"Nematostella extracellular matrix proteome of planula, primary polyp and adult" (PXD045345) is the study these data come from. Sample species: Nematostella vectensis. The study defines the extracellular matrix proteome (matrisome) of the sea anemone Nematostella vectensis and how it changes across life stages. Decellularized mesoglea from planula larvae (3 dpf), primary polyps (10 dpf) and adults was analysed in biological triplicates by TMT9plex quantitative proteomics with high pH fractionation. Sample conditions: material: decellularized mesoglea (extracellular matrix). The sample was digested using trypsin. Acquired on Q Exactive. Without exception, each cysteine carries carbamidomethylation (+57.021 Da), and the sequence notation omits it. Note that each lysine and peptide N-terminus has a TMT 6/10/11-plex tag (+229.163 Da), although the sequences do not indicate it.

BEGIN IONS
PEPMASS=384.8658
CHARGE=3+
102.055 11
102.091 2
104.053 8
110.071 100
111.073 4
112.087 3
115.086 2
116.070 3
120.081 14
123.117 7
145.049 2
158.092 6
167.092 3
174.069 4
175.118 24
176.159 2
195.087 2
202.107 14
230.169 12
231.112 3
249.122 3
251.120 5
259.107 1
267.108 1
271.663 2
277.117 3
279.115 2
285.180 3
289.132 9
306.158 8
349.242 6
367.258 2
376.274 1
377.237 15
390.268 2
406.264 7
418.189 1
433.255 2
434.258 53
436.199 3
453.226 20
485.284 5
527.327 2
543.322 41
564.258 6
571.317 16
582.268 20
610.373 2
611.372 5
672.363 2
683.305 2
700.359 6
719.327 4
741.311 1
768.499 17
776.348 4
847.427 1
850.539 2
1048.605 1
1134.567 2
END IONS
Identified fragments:
ion	m/z
y1	175.118
y2	306.158
y3	453.226
y4	582.268
y5	719.327
y6	776.348
b1	377.237
b2	434.258
b3	571.317
b4	700.359
b5	847.427
y1-NH3	158.092
y2-NH3	289.132
y3-NH3	436.199
y4-H2O	564.258
a1	349.242
a2	406.264
a3	543.322
a4	672.363
GH-CO internal	167.092
GH internal	195.087
EF-CO internal	249.122
FM-CO internal	251.120
EF-H2O internal	259.107
HE internal	267.108
EF internal	277.117
FM internal	279.115
immonium E	102.055
immonium M	104.053
immonium H	110.071
immonium R-NH3	112.087
immonium F	120.081
intact tag	230.169
immonium H M+1	111.073
Top hit: FGHEFMR (prob. 0.99)
Mods: only the fixed ones | Mass error: +0.6 ppm | Bonds covered: 6 of 6 | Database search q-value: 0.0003 | Protein: Creatine kinase (NEMVEDRAFT_v1g106603, A7S6L6) | Measured neutral mass: 1151.576 Da | Residues the ladder does not order: none